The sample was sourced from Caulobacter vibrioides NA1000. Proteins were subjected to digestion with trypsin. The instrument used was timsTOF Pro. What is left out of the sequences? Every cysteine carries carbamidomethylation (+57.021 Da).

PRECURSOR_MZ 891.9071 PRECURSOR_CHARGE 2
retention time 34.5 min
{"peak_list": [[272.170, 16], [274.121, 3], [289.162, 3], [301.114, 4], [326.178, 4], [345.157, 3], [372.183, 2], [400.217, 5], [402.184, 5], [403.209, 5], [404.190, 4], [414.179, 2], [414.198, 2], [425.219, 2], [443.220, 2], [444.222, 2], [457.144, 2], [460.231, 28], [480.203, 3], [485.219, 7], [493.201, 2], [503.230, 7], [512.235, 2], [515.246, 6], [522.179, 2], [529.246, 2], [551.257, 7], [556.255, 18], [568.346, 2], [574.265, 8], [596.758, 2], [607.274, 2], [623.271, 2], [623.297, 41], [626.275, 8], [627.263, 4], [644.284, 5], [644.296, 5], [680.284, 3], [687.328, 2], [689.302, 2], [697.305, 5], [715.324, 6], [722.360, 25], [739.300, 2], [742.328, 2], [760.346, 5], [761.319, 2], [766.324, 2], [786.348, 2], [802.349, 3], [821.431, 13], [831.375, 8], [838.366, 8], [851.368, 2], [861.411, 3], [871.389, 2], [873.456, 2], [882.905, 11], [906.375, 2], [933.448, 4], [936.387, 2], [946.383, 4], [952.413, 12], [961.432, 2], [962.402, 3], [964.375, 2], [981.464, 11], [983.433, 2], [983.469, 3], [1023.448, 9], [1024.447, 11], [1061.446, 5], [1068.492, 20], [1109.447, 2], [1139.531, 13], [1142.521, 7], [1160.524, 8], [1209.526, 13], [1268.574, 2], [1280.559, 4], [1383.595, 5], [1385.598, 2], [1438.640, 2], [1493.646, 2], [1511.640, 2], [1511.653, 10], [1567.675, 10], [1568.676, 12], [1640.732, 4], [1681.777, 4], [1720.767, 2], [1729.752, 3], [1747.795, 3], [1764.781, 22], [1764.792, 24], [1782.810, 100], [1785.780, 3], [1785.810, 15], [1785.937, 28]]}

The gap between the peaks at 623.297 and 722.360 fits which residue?
Subtraction gives 99.063, which matches the residue mass of valine (V) (99.068).

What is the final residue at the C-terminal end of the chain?
It is arginine (R).

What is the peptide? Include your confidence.
TLGQDEASCVVYGMPR
Reliability: secure

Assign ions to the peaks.
y2 at 272.170, internal-GQD at 301.114, b4 at 400.217, y3 at 403.209, internal-LGQD at 414.198, y4 at 460.231, b5 at 515.246, y5 at 623.297, b6-H2O at 626.275, b6-NH3 at 627.263, b6 at 644.284, a7 at 687.328, b7-H2O at 697.305, b7 at 715.324, y6 at 722.360, b8 at 802.349, y7 at 821.431, prec-H2O++ at 882.905, y8 at 981.464, b10 at 1061.446, y9 at 1068.492, y10 at 1139.531, b11-H2O at 1142.521, b11 at 1160.524, y11 at 1268.574, y12 at 1383.595, b14-H2O at 1493.646, b14 at 1511.653, y14 at 1568.676, y15 at 1681.777, prec at 1782.810
Probable second peptide in the scan: AAMAGTAWANDTAFDNR, charge 2, m/z 891.90; its peaks: b3 at 274.121, y2 at 289.162, b4 at 345.157, y3 at 404.190, b6 at 503.230, y4 at 551.257, b7 at 574.265, b8 at 760.346, b9 at 831.375, y7 at 838.366, y8 at 952.413, y9 at 1023.448, y10 at 1209.526, y11 at 1280.559